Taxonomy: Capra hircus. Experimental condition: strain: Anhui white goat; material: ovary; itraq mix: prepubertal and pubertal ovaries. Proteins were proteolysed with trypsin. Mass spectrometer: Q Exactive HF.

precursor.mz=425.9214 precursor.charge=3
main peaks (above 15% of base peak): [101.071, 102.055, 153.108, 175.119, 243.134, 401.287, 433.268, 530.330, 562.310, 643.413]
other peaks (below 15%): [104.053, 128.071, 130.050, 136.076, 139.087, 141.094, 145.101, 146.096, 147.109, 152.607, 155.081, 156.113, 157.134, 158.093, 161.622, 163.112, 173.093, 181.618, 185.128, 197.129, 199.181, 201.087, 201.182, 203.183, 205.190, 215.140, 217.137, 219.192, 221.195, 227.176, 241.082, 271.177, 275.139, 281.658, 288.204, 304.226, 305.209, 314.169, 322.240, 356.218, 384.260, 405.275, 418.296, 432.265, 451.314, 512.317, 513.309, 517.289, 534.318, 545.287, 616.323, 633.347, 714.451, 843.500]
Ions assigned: 175.119 -> y1 | 288.204 -> y2 | 401.287 -> y3 | 530.330 -> y4 | 643.413 -> y5 | 714.451 -> y6 | 843.500 -> y7 | 433.268 -> b1 | 562.310 -> b2 | 633.347 -> b3 | 158.093 -> y1-NH3 | 271.177 -> y2-NH3 | 384.260 -> y3-NH3 | 512.317 -> y4-H2O | 513.309 -> y4-NH3 | 545.287 -> b2-NH3 | 616.323 -> b3-NH3 | 405.275 -> a1 | 534.318 -> a2 | 157.134 -> int AL-CO | 173.093 -> int EA-CO | 185.128 -> int AL | 199.181 -> int LI-CO | 201.087 -> int EA | 215.140 -> int LE-CO | 227.176 -> int LI | 243.134 -> int LE | 314.169 -> int EAL | 356.218 -> int LEL | 101.071 -> imm(Q) | 102.055 -> imm(E)
Leading candidate: (itraq8)-QEALELIR
Estimated confidence: 0.99
Formula: C49[13C]7H98N15[15N]O17; Calculated mass: 1274.7501 Da; Matched intensity: 63%; Backbone bonds with an ion: 7 of 7; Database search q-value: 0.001; Order not shown by the fragments: none